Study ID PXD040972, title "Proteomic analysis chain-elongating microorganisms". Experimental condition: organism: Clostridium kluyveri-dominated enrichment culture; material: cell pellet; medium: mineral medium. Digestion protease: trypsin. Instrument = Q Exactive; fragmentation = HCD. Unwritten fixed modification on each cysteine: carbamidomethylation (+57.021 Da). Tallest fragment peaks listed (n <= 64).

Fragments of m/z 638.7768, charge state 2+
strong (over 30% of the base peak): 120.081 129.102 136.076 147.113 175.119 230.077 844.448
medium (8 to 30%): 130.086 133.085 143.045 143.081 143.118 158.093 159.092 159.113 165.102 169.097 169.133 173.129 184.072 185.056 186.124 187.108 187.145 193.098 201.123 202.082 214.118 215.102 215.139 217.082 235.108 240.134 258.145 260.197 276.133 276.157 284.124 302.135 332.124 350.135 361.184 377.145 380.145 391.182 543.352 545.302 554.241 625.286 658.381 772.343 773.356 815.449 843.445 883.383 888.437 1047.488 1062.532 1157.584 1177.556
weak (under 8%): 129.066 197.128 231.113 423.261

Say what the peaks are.
mz,ion
120.081,imm. F
136.076,imm. Y
129.102,y1-H2O+
230.077,b2+
147.113,y1+
772.343,y6+
258.145,y2-H2O+
377.145,b3+
391.182,y3+
276.157,y2+
625.286,y5+
202.082,a2+
130.086,y1-NH3+
554.241,y4+
883.383,y7-NH3+
235.108,int AY
1047.488,y8+
276.133,int FQ
350.135,int AYD

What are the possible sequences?
1. NDFQFAYDEK, probability 99%

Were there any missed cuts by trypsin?
Zero missed sites.

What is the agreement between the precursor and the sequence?
Calculated m/z: 638.7777; error: -1.4 ppm.

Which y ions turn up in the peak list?
y1, y2, y3, y4, y5, y6 and y8.

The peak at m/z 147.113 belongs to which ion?
m/z 147.113 is labelled y1+, which refers to the last residue (K), charge 1+.